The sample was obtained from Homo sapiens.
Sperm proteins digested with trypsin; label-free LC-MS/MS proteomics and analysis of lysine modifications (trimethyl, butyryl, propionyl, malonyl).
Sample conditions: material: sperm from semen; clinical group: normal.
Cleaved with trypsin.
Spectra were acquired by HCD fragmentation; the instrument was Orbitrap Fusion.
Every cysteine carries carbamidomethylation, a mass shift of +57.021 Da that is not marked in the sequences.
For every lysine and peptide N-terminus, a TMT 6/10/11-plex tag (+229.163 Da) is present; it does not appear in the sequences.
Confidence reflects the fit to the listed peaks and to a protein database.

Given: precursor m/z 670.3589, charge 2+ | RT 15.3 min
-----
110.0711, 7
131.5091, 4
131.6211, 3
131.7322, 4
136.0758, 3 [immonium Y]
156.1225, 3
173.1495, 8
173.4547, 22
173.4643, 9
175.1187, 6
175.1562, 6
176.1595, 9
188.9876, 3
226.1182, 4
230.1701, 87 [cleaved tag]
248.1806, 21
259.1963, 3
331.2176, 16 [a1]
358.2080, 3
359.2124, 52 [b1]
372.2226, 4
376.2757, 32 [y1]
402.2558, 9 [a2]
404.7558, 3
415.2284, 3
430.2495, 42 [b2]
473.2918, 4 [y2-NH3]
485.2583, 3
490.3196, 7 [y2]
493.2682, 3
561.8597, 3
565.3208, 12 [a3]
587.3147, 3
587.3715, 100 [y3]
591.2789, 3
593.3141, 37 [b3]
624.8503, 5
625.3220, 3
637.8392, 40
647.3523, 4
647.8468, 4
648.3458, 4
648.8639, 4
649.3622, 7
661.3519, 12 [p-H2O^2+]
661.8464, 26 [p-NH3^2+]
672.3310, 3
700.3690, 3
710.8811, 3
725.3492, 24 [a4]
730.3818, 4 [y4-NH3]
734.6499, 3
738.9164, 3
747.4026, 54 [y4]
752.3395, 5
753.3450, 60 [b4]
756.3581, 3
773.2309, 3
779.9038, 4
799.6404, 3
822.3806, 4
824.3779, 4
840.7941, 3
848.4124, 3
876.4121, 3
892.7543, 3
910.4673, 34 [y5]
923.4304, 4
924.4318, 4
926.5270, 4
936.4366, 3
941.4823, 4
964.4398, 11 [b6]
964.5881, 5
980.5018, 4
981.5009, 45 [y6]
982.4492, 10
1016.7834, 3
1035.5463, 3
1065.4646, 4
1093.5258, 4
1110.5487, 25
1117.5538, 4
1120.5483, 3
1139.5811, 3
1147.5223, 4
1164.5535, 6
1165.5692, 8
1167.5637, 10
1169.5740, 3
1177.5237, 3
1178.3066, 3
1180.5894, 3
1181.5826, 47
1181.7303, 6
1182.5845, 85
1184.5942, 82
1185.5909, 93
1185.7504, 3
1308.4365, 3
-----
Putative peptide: EAYCPNK - secure
Modified residues: only the fixed ones; Formula: C53[13C]8H96N12[15N]2O17S; Calculated mass: 1338.7008 Da; Error: +1.8 ppm; Protein: Izumo sperm-egg fusion protein 1 (IZUMO1, Q8IYV9); Position in protein: 132-138; Taxon: Homo sapiens; Observed mass: 1338.703 Da; Residues the ladder does not order: none